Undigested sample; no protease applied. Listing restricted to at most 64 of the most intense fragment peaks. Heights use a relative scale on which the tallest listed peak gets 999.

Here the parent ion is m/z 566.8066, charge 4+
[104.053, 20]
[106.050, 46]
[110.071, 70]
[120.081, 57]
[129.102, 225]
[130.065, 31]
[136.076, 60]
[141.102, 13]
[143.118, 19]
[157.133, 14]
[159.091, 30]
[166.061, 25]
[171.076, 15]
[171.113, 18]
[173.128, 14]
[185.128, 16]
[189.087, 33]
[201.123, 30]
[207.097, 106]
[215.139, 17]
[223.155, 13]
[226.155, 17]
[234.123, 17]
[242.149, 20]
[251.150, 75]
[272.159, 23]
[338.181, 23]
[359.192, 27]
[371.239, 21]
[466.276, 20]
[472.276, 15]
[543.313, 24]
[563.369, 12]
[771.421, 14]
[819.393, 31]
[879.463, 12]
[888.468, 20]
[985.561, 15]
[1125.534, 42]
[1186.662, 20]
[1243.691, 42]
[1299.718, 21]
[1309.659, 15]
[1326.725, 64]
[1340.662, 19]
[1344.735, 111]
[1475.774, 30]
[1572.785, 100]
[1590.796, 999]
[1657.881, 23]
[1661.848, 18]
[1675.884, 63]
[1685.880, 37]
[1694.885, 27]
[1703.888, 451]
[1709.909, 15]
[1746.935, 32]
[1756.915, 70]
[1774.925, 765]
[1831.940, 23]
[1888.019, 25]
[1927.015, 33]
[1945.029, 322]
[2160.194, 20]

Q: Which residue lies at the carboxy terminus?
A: S (serine).

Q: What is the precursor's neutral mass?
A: Mass (neutral) 2263.197 Da, computed as (m/z − 1.00728) × 4.

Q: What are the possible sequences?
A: IHSKPPREQLGTMDIAIGLTS - secure, 99%

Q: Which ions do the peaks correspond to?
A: 104.053 immonium M; 106.050 y1; 110.071 immonium H; 143.118 internal-LG-CO; 157.133 internal-IA-CO; 171.113 internal-LG; 185.128 internal-IA; 189.087 y2-H2O; 207.097 y2; 215.139 internal-LT; 223.155 a2; 226.155 internal-KP; 242.149 internal-QL; 251.150 b2; 272.159 internal-LGT; 338.181 b3; 359.192 y4-H2O; 466.276 b4; 472.276 y5-H2O; 543.313 y6-H2O; 771.421 y8-H2O; 1186.662 b10; 1243.691 b11; 1326.725 b12-H2O; 1344.735 b12; 1475.774 b13; 1572.785 b14-H2O; 1590.796 b14; 1675.884 a15; 1685.880 b15-H2O; 1703.888 b15; 1746.935 a16; 1756.915 b16-H2O; 1774.925 b16; 1888.019 b17; 1927.015 y18; 1945.029 b18